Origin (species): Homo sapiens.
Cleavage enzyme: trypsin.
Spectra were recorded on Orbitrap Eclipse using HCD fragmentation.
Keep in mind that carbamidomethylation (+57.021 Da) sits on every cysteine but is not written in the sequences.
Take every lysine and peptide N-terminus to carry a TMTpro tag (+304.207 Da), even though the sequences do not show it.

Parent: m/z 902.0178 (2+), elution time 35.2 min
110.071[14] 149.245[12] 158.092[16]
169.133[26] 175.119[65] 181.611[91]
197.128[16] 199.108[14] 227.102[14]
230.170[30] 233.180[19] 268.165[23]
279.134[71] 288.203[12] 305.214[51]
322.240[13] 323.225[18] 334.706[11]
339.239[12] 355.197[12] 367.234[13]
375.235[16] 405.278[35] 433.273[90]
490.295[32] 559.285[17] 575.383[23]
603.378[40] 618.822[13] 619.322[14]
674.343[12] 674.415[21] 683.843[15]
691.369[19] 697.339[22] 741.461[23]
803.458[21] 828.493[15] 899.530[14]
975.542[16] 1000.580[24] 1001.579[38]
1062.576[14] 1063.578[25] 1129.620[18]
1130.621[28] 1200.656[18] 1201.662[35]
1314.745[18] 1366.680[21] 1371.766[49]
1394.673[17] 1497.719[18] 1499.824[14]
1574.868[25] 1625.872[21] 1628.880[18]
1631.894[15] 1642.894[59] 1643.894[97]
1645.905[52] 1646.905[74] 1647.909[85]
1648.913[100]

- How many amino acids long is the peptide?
  The peptide has 15 residues.

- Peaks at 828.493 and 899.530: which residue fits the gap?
  gap=71.037; residue=alanine (A); residue mass=71.037

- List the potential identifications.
  QGLAETASPVAVSLR
Chance of being right: 0.99
Competing matches: nothing close

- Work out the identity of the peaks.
  * 158.092 = y1-NH3
* 175.119 = y1
* 268.165 = int PVA
* 288.203 = y2
* 305.214 = cleaved tag
* 355.197 = int ASPV
* 367.234 = int PVAV
* 375.235 = y3
* 405.278 = a1
* 433.273 = b1
* 490.295 = b2
* 575.383 = a3
* 603.378 = b3
* 674.415 = b4
* 741.461 = y7
* 803.458 = b5
* 828.493 = y8
* 899.530 = y9
* 975.542 = b7
* 1000.580 = y10
* 1062.576 = b8
* 1129.620 = y11
* 1200.656 = y12